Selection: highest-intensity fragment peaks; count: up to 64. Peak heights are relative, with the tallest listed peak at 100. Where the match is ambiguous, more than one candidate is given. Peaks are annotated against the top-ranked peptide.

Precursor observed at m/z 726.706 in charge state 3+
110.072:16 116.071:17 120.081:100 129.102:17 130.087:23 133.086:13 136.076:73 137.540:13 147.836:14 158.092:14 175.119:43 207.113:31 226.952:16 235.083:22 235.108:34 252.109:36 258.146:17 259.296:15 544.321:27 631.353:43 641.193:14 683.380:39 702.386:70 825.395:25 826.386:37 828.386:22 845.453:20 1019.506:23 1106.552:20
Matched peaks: 175.119 (y1 +R), 544.321 (y5), 631.353 (y6 +S), 702.386 (y7 +A), 845.453 (y8 +E[Methyl]), 1019.506 (y10 +SS), 1106.552 (y11 +S), 235.108 (b2 +YA), 158.092 (y1-NH3), 828.386 (b7-H2O), 207.113 (a2), 136.076 (imm. Y)
ID: YALATYYLLSSSE[Methyl]ASANLAR
ID confidence: 40%
Neutral mass: 2177.096 Da

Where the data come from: Derived from Bacillus subtilis subsp. subtilis str. 168. Sample conditions: strain: 168. The digesting enzyme was trypsin. Instrument for these spectra: Q Exactive.